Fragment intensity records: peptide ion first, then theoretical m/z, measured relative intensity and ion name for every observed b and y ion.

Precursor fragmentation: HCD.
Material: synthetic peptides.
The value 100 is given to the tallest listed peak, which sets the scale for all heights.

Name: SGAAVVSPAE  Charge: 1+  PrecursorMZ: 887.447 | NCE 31
mz=216.098 int=16.0 b3
mz=219.098 int=8.0 y2
mz=287.135 int=65.0 b4
mz=316.150 int=100.0 y3
mz=386.203 int=99.0 b5
mz=403.182 int=76.0 y4
mz=485.272 int=30.0 b6
mz=502.251 int=6.0 y5
mz=572.304 int=26.0 b7
mz=669.357 int=4.0 b8

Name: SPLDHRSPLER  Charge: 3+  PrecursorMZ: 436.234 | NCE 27
mz=175.119 int=5.0 y1
mz=185.092 int=9.0 b2
mz=298.176 int=2.0 b3
mz=353.685 int=3.0 b6^2
mz=379.219 int=4.0 y6^2
mz=397.201 int=2.0 b7^2
mz=413.203 int=9.0 b4
mz=447.749 int=100.0 y7^2
mz=505.262 int=35.0 y8^2
mz=514.298 int=4.0 y4
mz=561.804 int=67.0 y9^2
mz=566.791 int=3.0 b10^2
mz=601.330 int=5.0 y5
mz=610.331 int=20.0 y10^2

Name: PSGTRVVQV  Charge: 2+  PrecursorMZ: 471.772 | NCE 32
mz=118.086 int=10.0 y1
mz=185.092 int=11.0 b2
mz=246.145 int=4.0 y2
mz=250.135 int=4.0 b5^2
mz=299.669 int=7.0 b6^2
mz=345.213 int=1.0 y3
mz=349.203 int=11.0 b7^2
mz=413.233 int=14.0 b8^2
mz=499.262 int=5.0 b5
mz=598.331 int=10.0 b6
mz=697.399 int=27.0 b7
mz=758.452 int=40.0 y7
mz=825.458 int=15.0 b8
mz=845.484 int=100.0 y8

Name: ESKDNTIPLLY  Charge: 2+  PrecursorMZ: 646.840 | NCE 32
mz=182.081 int=100.0 y1
mz=295.165 int=88.0 y2
mz=394.693 int=9.0 b7^2
mz=443.219 int=13.0 b8^2
mz=460.204 int=7.0 b4
mz=505.302 int=73.0 y4
mz=574.247 int=8.0 b5
mz=675.294 int=23.0 b6
mz=788.378 int=67.0 b7
mz=885.431 int=13.0 b8
mz=998.515 int=80.0 b9
mz=1111.599 int=11.0 b10

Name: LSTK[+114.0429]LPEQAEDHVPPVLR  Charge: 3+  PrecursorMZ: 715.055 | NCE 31
mz=175.119 int=5.0 y1
mz=201.123 int=5.0 b2
mz=288.203 int=1.0 y2
mz=291.192 int=3.0 y5^2
mz=409.256 int=2.0 y7^2
mz=466.769 int=1.0 y8^2
mz=484.324 int=4.0 y4
mz=531.291 int=1.0 y9^2
mz=544.309 int=9.0 b4
mz=566.809 int=2.0 y10^2
mz=581.377 int=77.0 y5
mz=630.838 int=5.0 y11^2
mz=657.393 int=11.0 b5
mz=680.445 int=9.0 y6
mz=695.360 int=3.0 y12^2
mz=732.360 int=3.0 b12^2
mz=743.886 int=100.0 y13^2
mz=781.894 int=2.0 b13^2
mz=800.428 int=39.0 y14^2
mz=817.504 int=7.0 y7
mz=921.497 int=5.0 y15^2
mz=932.531 int=5.0 y8
mz=972.021 int=4.0 y16^2
mz=1015.537 int=3.0 y17^2
mz=1061.574 int=3.0 y9
mz=1132.611 int=3.0 y10
mz=1260.670 int=2.0 y11
mz=1486.765 int=4.0 y13

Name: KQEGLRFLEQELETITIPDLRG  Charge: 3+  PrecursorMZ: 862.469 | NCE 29
mz=232.140 int=2.0 y2
mz=257.161 int=4.0 b2
mz=279.156 int=3.0 y5^2
mz=345.224 int=80.0 y3
mz=460.251 int=3.0 y4
mz=486.785 int=3.0 b8^2
mz=551.306 int=8.0 b9^2
mz=557.304 int=84.0 y5
mz=615.336 int=14.0 b10^2
mz=670.388 int=28.0 y6
mz=679.857 int=51.0 b11^2
mz=712.410 int=3.0 b6
mz=736.399 int=51.0 b12^2
mz=771.436 int=100.0 y7
mz=800.920 int=63.0 b13^2
mz=851.444 int=43.0 b14^2
mz=859.478 int=3.0 b7
mz=884.520 int=28.0 y8
mz=907.986 int=26.0 b15^2
mz=958.510 int=19.0 b16^2
mz=972.562 int=4.0 b8
mz=985.568 int=68.0 y9
mz=1015.052 int=12.0 b17^2
mz=1015.549 int=10.0 y17^2
mz=1100.602 int=5.0 y19^2
mz=1101.605 int=6.0 b9
mz=1114.610 int=27.0 y10
mz=1121.092 int=4.0 b19^2
mz=1165.124 int=15.0 y20^2
mz=1227.694 int=7.0 y11
mz=1229.153 int=11.0 y21^2
mz=1229.664 int=15.0 b10
mz=1358.706 int=3.0 b11

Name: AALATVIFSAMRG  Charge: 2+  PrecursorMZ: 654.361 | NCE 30
mz=143.081 int=10.0 b2
mz=232.140 int=3.0 y2
mz=256.166 int=48.0 b3
mz=327.203 int=15.0 b4
mz=363.181 int=6.0 y3
mz=428.250 int=10.0 b5
mz=434.218 int=11.0 y4
mz=521.250 int=26.0 y5
mz=527.319 int=8.0 b6
mz=668.318 int=75.0 y6
mz=781.403 int=100.0 y7
mz=880.471 int=43.0 y8
mz=981.519 int=63.0 y9
mz=1052.556 int=39.0 y10

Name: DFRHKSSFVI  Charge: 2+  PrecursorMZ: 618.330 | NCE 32
mz=132.102 int=6.0 y1
mz=231.170 int=12.0 y2
mz=342.682 int=3.0 b5^2
mz=386.198 int=3.0 b6^2
mz=419.204 int=7.0 b3
mz=429.714 int=6.0 b7^2
mz=487.283 int=1.0 y8^2
mz=503.249 int=58.0 b8^2
mz=552.783 int=100.0 b9^2
mz=556.263 int=10.0 b4
mz=560.817 int=23.0 y9^2
mz=680.398 int=2.0 y6
mz=684.358 int=10.0 b5
mz=771.390 int=4.0 b6
mz=817.457 int=2.0 y7
mz=858.422 int=4.0 b7
mz=1005.490 int=9.0 b8
mz=1104.558 int=2.0 b9

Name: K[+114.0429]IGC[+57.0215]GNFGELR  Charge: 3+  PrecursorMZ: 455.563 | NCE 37
mz=175.119 int=46.0 y1
mz=288.203 int=78.0 y2
mz=356.229 int=21.0 b2
mz=413.251 int=9.0 b3
mz=417.246 int=29.0 y3
mz=474.267 int=100.0 y4
mz=573.281 int=13.0 b4
mz=621.336 int=35.0 y5
mz=630.303 int=6.0 b5
mz=744.346 int=13.0 b6
mz=792.400 int=10.0 y7

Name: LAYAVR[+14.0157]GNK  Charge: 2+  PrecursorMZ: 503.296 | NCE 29
mz=147.113 int=6.0 y1
mz=185.128 int=41.0 b2
mz=318.177 int=4.0 y3
mz=329.703 int=4.0 y6^2
mz=348.192 int=10.0 b3
mz=411.235 int=100.0 y7^2
mz=419.229 int=4.0 b4
mz=446.754 int=56.0 y8^2
mz=488.294 int=8.0 y4
mz=587.362 int=24.0 y5
mz=658.399 int=50.0 y6
mz=688.414 int=1.0 b6
mz=821.463 int=100.0 y7
mz=859.478 int=8.0 b8
mz=892.500 int=31.0 y8

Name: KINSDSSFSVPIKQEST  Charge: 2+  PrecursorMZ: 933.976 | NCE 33
mz=120.066 int=4.4 y1
mz=207.098 int=13.2 y2
mz=242.186 int=16.2 b2
mz=336.140 int=1.5 y3
mz=356.229 int=7.3 b3
mz=443.261 int=5.9 b4
mz=464.199 int=14.7 y4
mz=483.730 int=1.5 b9^2
mz=558.288 int=25.0 b5
mz=581.791 int=1.5 b11^2
mz=592.294 int=73.5 y5
mz=645.320 int=8.8 b6
mz=702.380 int=1.5 b13^2
mz=705.378 int=5.9 y6
mz=732.352 int=10.3 b7
mz=766.409 int=19.1 b14^2
mz=802.430 int=100.0 y7
mz=830.931 int=11.8 b15^2
mz=874.447 int=4.4 b16^2
mz=879.421 int=13.2 b8
mz=901.499 int=5.9 y8
mz=966.453 int=19.1 b9
mz=988.531 int=4.4 y9
mz=1065.521 int=57.3 b10
mz=1162.574 int=4.4 b11
mz=1275.658 int=11.8 b12
mz=1309.663 int=2.9 y12
mz=1403.753 int=2.9 b13

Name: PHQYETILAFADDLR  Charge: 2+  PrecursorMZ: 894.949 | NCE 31
mz=175.119 int=7.0 y1
mz=235.119 int=100.0 b2
mz=288.203 int=44.0 y2
mz=363.178 int=29.0 b3
mz=403.230 int=11.0 y3
mz=518.257 int=3.0 y4
mz=526.241 int=6.0 b4
mz=589.294 int=6.0 y5
mz=655.283 int=8.0 b5
mz=736.362 int=13.0 y6
mz=756.331 int=5.0 b6
mz=807.400 int=18.0 y7
mz=846.423 int=32.0 y14^2
mz=869.415 int=5.0 b7
mz=920.484 int=25.0 y8
mz=982.499 int=5.0 b8
mz=1033.568 int=11.0 y9
mz=1053.536 int=5.0 b9
mz=1134.615 int=19.0 y10
mz=1200.605 int=2.0 b10
mz=1263.658 int=18.0 y11
mz=1426.721 int=36.0 y12
mz=1501.696 int=2.0 b13
mz=1554.780 int=31.0 y13

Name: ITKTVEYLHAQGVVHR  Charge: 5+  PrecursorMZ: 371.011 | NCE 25
mz=156.593 int=8.0 y2^2
mz=175.119 int=16.0 y1
mz=206.127 int=16.0 y3^2
mz=215.139 int=3.0 b2
mz=255.661 int=2.0 y4^2
mz=284.172 int=2.0 y5^2
mz=301.835 int=15.0 y8^3
mz=312.178 int=48.0 y2
mz=339.530 int=6.0 y9^3
mz=348.201 int=2.0 y6^2
mz=362.538 int=2.0 b9^3
mz=383.720 int=11.0 y7^2
mz=393.884 int=14.0 y10^3
mz=411.246 int=65.0 y3
mz=428.903 int=2.0 b11^3
mz=436.898 int=2.0 y11^3
mz=444.282 int=1.0 b4
mz=447.910 int=2.0 b12^3
mz=452.249 int=48.0 y8^2
mz=469.921 int=8.0 y12^3
mz=503.604 int=16.0 y13^3
mz=508.791 int=17.0 y9^2
mz=510.315 int=4.0 y4
mz=546.302 int=6.0 y14^3
mz=567.336 int=15.0 y5
mz=590.323 int=30.0 y10^2
mz=654.844 int=100.0 y11^2
mz=671.362 int=3.0 b12^2
mz=695.395 int=7.0 y6
mz=704.378 int=12.0 y12^2
mz=766.432 int=11.0 y7
mz=835.456 int=2.0 b7
mz=903.491 int=3.0 y8